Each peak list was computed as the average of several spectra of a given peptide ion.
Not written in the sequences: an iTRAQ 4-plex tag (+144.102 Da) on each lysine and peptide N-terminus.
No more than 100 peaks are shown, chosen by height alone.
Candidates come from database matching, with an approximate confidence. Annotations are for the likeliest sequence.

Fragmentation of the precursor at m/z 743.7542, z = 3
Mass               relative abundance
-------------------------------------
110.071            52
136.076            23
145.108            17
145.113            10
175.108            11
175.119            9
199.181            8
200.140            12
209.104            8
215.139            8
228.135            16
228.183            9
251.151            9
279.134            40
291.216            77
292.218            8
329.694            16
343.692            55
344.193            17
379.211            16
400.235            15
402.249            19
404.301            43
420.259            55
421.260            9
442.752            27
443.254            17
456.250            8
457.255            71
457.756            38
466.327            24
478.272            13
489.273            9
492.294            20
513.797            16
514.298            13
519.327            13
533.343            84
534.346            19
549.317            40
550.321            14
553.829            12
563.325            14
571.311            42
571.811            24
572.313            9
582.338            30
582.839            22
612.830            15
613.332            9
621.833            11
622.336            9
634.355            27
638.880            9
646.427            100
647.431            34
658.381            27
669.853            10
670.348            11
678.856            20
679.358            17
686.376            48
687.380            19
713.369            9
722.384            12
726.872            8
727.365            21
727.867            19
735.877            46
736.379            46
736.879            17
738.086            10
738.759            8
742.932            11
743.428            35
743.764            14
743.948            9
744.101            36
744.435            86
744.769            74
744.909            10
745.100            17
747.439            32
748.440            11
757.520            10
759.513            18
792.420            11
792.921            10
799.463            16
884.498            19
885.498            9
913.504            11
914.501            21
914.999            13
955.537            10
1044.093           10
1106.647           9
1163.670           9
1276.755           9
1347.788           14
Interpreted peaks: 646.427 y4, 744.435 p³⁺ 2nd isotope, 533.343 y3, 291.216 y1, 744.769 p³⁺ 3rd isotope, 457.255 b7²⁺, 420.259 y2, 343.692 b5²⁺, 110.071 immonium H, 686.376 b5, 735.877 b12²⁺, 736.379 b12²⁺ isotope, 571.311 b9²⁺, 549.317 b4, 457.756 b7²⁺ isotope, 744.101 p³⁺ isotope, 647.431 y4 isotope, 658.381 a5, 571.811 b9²⁺ isotope, 727.365 b12-NH3²⁺, 678.856 b11²⁺, 492.294 b3, 687.380 b5 isotope, 402.249 y2-H2O, 727.867 b12-NH3²⁺ isotope, 534.346 y3 isotope, 759.513 y5, 679.358 b11²⁺ isotope, 736.879 b12²⁺ 2nd isotope, 344.193 b5²⁺ isotope, 145.108 intact tag, 799.463 b6, 513.797 b8²⁺, 379.211 b2, 228.135 internal IN, 612.830 b10-H2O²⁺, 400.235 b6²⁺, 550.321 b4 isotope, 743.764 p³⁺, 514.298 b8²⁺ isotope, 478.272 internal HINL, 200.140 internal IN-CO, 792.420 b13²⁺, 621.833 b10²⁺, 913.504 b7, 670.348 b11-NH3²⁺, 792.921 b13²⁺ isotope, 669.853 b11-H2O²⁺, 738.086 p-NH3³⁺, 421.260 internal IGHI, 885.498 a7, 572.313 b9²⁺ 2nd isotope, 613.332 b10-H2O²⁺ isotope, 251.151 internal HI, 622.336 b10²⁺ isotope, 726.872 b12-H2O²⁺, 292.218 y1 isotope, 456.250 internal INLD
Hits:
  SFIGHINLDTNNIIIEK, 0.99
Explained intensity: 70%; Backbone bonds with an ion: 15 of 16

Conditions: The analysed material came from Plasmodium falciparum. Which fragmentation method? HCD.